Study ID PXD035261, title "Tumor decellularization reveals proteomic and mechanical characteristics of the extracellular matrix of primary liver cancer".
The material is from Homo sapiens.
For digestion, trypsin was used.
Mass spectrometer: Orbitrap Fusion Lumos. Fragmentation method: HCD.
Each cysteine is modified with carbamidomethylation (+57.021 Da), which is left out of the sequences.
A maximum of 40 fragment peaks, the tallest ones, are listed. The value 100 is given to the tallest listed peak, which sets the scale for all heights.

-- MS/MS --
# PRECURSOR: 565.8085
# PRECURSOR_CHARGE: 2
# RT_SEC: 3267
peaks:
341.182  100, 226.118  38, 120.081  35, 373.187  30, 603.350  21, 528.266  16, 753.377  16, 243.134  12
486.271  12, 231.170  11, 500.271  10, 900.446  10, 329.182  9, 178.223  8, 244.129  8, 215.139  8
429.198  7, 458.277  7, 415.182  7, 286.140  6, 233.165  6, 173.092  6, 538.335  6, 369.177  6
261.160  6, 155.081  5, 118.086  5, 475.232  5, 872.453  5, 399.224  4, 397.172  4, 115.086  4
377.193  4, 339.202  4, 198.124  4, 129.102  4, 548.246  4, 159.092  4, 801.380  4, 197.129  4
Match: IEEGVPQFLV [confident]
Elemental formula: C53H83N11O16
Monoisotopic mass: 1129.6019 Da
From protein: Collagen alpha-3(VI) chain (COL6A3, P12111)
Protein's organism: Homo sapiens
Precursor neutral mass: 1129.602 Da
Peaks accounted for:
| m/z | ion |
|---|---|
| 118.09 | y1 |
| 231.17 | y2 |
| 603.35 | y5 |
| 243.13 | b2 |
| 429.20 | b4 |
| 528.27 | b5 |
| 753.38 | b7 |
| 900.45 | b8 |
| 215.14 | a2 |
| 500.27 | a5 |
| 872.45 | a8 |
| 286.14 | int. EGV |
| 373.19 | int. PQF |
| 415.18 | int. EEGV |
| 486.27 | int. PQFL |
| 120.08 | immonium F |